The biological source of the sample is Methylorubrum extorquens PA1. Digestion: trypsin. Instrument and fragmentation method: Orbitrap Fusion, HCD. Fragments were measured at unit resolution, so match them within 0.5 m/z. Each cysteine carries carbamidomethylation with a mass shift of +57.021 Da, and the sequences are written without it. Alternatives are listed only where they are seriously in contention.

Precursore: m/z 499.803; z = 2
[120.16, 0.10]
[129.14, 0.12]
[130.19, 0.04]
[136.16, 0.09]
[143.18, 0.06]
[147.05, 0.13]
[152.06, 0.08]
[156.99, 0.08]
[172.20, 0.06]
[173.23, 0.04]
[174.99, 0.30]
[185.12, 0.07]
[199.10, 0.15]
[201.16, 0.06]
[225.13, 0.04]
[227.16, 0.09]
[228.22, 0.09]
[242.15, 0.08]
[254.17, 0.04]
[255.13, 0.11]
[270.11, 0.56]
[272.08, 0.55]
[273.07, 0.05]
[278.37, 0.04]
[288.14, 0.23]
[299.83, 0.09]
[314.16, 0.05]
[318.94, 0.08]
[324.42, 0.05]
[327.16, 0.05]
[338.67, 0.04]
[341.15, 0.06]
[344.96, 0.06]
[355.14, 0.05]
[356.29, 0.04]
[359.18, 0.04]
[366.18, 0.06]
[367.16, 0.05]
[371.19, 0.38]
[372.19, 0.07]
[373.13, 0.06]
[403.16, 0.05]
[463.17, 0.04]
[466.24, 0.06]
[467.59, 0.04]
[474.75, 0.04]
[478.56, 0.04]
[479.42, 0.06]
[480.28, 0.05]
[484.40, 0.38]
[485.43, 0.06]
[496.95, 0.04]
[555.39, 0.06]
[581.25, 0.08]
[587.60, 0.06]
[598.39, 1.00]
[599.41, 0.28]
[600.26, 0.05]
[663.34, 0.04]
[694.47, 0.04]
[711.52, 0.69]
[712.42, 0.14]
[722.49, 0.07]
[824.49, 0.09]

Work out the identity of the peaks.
{"a2": 147.05, "b2-H2O": 156.99, "y1 or b2": 174.99, "y2-H2O": 254.17, "y2-NH3": 255.13, "b3-H2O": 270.11, "y2": 272.08, "b3": 288.14, "y5^2": 299.83, "y3": 371.19, "y3+i": 372.19, "y4-H2O": 466.24, "y4": 484.40, "y4+i": 485.43, "y5": 598.39, "y5+i": 599.41, "y6-NH3": 694.47, "y6": 711.52, "y6+i": 712.42, "y7 or b8": 824.49}

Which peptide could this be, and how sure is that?
SSLLNLVPR
Probability: 99%
Other contenders: nothing close

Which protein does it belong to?
ABC transporter ATP-binding protein (KEC54_16065, A0AAX3W9B8), residues 387 to 395; number of other genes with the same peptide: 1.